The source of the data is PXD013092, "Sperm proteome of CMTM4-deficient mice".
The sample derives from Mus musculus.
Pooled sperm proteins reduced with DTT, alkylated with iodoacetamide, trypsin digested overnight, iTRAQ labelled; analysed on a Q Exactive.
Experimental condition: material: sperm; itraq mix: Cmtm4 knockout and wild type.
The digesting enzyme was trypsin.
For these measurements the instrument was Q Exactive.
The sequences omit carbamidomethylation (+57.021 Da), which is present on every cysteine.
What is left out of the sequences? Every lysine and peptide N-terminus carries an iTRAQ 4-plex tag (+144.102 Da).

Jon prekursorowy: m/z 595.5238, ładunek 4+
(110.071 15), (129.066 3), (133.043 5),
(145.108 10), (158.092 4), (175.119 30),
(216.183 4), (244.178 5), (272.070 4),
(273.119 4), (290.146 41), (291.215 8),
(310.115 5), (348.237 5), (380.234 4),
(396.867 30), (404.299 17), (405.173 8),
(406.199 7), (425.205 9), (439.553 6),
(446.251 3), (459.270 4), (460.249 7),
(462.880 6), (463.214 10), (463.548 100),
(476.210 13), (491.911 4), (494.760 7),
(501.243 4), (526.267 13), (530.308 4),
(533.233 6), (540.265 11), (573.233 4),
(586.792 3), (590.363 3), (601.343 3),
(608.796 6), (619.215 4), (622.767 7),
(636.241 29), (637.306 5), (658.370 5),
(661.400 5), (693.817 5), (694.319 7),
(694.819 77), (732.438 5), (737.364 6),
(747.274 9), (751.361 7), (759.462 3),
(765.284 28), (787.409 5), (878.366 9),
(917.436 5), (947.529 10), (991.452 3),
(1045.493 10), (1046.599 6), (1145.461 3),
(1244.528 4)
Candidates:
1. VNKECCHGDLLECADDR	99%
Modifications: only the fixed ones
Chemical formula: C89[13C]6H155N29[15N]2O34S3
Monoisotopic mass: 2378.0657 Da
Matched intensity: 67%
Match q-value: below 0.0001
Species: Mus musculus
Residues whose order the peaks leave open: N2-E4
Ion assignments:
| m/z | ion |
|---|---|
| 110.071 | imm(H) |
| 133.043 | imm(C(cam)) |
| 145.108 | tag ion |
| 158.092 | y1-NH3 |
| 175.119 | y1 |
| 216.183 | a1 |
| 244.178 | b1 |
| 273.119 | y2-NH3 |
| 290.146 | y2 |
| 310.115 | internal HGD |
| 380.234 | b4++ |
| 405.173 | y3 |
| 406.199 | b7+++ |
| 425.205 | b8+++ |
| 460.249 | b5++ |
| 463.548 | b9+++ |
| 476.210 | y4 |
| 501.243 | b10+++ |
| 540.265 | b6++ |
| 608.796 | b7++ |
| 619.215 | y5-NH3 |
| 636.241 | y5 |
| 637.306 | b8++ |
| 694.819 | b9++ |
| 747.274 | y6-H2O |
| 751.361 | b10++ |
| 759.462 | b4 |
| 765.284 | y6 |
| 878.366 | y7 |
| 991.452 | y8 |